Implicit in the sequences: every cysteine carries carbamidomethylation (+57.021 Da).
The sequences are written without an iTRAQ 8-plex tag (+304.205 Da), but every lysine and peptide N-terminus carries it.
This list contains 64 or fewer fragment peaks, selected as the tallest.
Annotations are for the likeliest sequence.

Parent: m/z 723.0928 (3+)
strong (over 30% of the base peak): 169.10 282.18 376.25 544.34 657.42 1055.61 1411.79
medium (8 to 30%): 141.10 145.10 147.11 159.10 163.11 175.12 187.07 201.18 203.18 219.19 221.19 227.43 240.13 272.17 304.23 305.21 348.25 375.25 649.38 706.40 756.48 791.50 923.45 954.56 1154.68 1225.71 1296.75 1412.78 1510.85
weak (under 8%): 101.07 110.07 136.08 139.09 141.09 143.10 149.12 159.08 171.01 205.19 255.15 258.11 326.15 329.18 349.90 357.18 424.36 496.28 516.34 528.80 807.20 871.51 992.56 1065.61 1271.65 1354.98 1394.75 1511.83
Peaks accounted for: y1 +R = 175.12, y2 +P = 272.17, y4 +SK = 791.50, y5 +Y = 954.56, y6 +T = 1055.61, y7 +V = 1154.68, y8 +A = 1225.71, y9 +A = 1296.75, y10 +N[Deamidated] = 1411.79, y10++ = 706.40, y11 +V = 1510.85, b1 +A = 376.25, b3 +PA = 544.34, b4 +L = 657.42, b5 +V = 756.48, b6 +N[Deamidated] = 871.51, y2-NH3 = 255.15, y10-NH3 = 1394.75, a1 = 348.25, a3 = 516.34, internal PA = 169.10, internal N[Deamidated]A = 187.07, internal N[Deamidated]AA = 258.11, internal PAL = 282.18, internal VN[Deamidated]AA = 357.18, immonium Y = 136.08, whole tag = 305.21
Possible peptides:
1) APALVN[Deamidated]AAVTYSKPR (near certain, 99%)
Modifications: deamidation on N6 | Calculated monoisotopic mass: 2166.2622 Da | Error: -2.6 ppm | Bonds covered: 12 of 14 | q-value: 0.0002 | Residues the ladder does not order: P2-A3, S12-K13

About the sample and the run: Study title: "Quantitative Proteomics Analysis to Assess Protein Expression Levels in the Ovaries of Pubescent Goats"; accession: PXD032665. The sample derives from Capra hircus. Recorded for this sample: strain: Anhui white goat; material: ovary; itraq mix: prepubertal and pubertal ovaries. The sample was digested using trypsin. The mass spectrometer used for acquisition was Q Exactive HF.